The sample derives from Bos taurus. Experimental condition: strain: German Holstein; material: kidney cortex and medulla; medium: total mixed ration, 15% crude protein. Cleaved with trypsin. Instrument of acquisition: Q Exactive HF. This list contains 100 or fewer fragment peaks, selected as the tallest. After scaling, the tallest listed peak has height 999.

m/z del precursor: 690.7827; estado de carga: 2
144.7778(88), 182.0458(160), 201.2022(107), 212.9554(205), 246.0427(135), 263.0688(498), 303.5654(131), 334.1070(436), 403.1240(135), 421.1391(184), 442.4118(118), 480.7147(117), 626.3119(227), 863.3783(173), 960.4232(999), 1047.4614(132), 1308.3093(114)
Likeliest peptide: DM(ox)ASPPSDSNESK
Certainty: 90%
Modified residues: oxidation on M2
Chemical formula: C53H85N15O26S
Calculated monoisotopic mass: 1379.5511 Da
Precursor mass error: -0.2 ppm
Cleavages seen: 4 of 12
Protein match: SEC23-interacting protein (SEC23IP, A0AAA9TNE8)
Residues whose order the peaks leave open: D1-M2, P6-K13
Fragment ions:
y9+ 960.42
b2+ 263.07
b3+ 334.11
b4+ 421.14
y8+ 863.38
b4-H2O+ 403.12
y10+ 1047.46
y9++ 480.71